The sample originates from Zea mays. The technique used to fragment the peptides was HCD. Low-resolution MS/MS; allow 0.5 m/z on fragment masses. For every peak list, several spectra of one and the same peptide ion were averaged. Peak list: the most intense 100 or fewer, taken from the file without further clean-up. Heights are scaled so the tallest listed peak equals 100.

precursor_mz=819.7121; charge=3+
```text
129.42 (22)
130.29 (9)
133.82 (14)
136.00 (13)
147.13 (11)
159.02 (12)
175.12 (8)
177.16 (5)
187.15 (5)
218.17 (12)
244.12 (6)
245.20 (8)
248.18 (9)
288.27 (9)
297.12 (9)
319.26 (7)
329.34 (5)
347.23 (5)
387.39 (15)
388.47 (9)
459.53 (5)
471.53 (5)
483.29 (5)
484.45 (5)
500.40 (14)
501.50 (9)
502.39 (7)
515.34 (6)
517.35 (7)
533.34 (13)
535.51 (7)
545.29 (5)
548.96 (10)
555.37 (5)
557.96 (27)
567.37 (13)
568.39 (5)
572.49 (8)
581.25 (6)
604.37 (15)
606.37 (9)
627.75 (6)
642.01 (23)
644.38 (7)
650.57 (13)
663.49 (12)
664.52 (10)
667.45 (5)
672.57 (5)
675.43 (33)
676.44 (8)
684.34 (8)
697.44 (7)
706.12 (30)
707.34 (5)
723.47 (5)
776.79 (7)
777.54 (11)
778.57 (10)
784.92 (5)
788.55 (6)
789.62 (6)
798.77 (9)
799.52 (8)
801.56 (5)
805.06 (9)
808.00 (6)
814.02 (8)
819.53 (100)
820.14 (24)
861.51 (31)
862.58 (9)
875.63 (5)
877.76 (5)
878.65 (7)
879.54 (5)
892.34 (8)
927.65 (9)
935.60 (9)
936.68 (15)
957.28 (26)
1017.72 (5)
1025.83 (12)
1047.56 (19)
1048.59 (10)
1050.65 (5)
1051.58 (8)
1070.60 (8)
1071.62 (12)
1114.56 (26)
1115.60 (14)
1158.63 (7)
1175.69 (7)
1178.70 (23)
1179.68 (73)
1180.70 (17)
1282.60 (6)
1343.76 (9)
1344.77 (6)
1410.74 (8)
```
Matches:
  DEYHSRPTQPAQWWAAGEEAK (99%)
Mods: none
Monoisotopic mass: 2456.1145 Da
Bond coverage: 15 of 20
Stretches of unproven order: D1-E2, S5-R6, P7-Q9, G17-E18
Peak identities:
147.13 → y1
218.17 → y2
347.23 → y3
533.34 → y5
604.37 → y6
675.43 → y7
861.51 → y8
1047.56 → y9
1175.69 → y10
1343.76 → y12
672.57 → y12^2
957.28 → y17^2
1025.83 → y18^2
684.34 → y18^3
245.20 → b2
545.29 → b4
788.55 → b6
1114.56 → b9
557.96 → b9^2
606.37 → b10^2
1282.60 → b11
642.01 → b11^2
1410.74 → b12
706.12 → b12^2
927.65 → b15^2
329.34 → y3-H2O
515.34 → y5-H2O
1158.63 → y10-NH3
663.49 → y12-H2O^2
814.02 → precursor-H2O^3
136.00 → imm(Y)
159.02 → imm(W)
676.44 → y7+i
862.58 → y8+i
1048.59 → y9+i
1115.60 → b9+i
1344.77 → y12+i